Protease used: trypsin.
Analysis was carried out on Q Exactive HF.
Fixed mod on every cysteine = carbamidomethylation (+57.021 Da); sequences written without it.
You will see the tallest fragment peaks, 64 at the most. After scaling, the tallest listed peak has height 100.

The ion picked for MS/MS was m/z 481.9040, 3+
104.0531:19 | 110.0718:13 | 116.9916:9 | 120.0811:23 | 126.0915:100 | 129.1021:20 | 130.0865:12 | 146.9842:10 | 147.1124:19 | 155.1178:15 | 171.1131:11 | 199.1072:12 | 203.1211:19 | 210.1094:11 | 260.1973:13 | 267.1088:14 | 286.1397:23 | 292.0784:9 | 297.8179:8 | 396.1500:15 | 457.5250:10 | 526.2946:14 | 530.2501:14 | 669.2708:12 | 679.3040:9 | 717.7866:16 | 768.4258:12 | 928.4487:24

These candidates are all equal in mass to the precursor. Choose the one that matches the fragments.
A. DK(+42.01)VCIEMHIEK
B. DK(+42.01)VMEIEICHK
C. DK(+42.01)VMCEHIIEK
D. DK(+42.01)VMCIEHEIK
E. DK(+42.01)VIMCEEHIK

Option D: DK(+42.01)VMCIEHEIK. Matched b and y fragment ions: 4 for A, 4 for B, 5 for C, 7 for D and 5 for E.

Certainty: 0.95
Explained peaks: 147.11 = y1+, 260.20 = y2+, 526.29 = y4+, 768.43 = y6+, 928.45 = y7+, 530.25 = y8++, 286.14 = b2+, 129.10 = y1-H2O+, 130.09 = y1-NH3+, 396.15 = EHE internal, 104.05 = immonium M, 110.07 = immonium H, 126.09 = immonium K(ac)-NH3